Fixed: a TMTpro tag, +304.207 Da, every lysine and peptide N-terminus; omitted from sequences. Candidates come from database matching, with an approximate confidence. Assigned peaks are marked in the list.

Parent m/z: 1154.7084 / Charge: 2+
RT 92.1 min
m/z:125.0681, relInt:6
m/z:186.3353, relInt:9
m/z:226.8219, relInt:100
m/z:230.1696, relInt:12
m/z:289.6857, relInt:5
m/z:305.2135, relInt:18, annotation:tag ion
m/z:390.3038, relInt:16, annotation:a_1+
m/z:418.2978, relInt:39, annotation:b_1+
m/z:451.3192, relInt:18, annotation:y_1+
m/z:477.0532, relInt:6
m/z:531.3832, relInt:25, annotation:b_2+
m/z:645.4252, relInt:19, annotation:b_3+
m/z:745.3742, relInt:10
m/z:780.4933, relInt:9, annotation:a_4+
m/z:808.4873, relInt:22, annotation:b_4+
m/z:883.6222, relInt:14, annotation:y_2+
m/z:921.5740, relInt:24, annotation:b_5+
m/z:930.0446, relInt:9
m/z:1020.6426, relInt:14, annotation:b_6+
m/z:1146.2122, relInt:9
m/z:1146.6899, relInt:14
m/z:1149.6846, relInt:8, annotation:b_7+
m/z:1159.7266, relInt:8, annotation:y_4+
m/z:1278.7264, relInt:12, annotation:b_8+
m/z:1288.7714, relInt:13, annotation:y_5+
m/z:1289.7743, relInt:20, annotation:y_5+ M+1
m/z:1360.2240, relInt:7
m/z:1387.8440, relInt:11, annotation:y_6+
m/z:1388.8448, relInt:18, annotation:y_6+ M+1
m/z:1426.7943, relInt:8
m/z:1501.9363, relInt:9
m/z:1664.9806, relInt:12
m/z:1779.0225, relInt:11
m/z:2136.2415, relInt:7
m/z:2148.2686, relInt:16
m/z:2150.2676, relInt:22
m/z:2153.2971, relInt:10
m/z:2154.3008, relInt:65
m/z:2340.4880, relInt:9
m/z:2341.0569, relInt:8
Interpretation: LINYLVEEFKK
Reliability: near certain, 99%
Precursor mass error: -0.1 ppm; Share of listed intensity explained: 46%; Bond coverage: 10 of 10; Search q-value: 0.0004; Order not fixed by the main ion series: none

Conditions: Protease: trypsin. Note that the instrument was Orbitrap Fusion Lumos.